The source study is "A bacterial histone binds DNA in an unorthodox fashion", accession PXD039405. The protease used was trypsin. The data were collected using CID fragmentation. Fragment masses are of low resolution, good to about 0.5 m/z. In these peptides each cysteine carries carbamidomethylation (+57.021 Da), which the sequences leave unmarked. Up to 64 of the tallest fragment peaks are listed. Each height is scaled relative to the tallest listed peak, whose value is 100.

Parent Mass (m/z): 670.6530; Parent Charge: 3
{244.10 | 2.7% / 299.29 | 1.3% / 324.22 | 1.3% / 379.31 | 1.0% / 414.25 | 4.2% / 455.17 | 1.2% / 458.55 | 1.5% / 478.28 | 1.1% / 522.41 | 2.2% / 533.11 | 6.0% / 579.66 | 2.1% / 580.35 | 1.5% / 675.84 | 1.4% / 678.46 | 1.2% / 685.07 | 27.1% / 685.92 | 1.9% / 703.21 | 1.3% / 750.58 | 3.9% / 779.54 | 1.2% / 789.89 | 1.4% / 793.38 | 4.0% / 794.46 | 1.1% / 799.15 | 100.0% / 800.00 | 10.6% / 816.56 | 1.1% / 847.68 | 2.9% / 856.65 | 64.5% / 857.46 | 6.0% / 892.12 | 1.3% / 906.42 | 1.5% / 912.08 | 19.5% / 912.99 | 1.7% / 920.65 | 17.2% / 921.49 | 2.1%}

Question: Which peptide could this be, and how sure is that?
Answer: GLQDPMPIDHIDAETTEK
Estimated probability: 99%

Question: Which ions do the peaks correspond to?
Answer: y7 793.38; y9²⁺ 522.41; y10²⁺ 579.66; y12²⁺ 685.07; y13²⁺ 750.58; y14²⁺ 799.15; y14³⁺ 533.11; y15²⁺ 856.65; y16²⁺ 920.65; b4 414.25; y7 iso1 794.46

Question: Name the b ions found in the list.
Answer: b4.

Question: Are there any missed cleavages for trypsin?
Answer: The peptide contains none.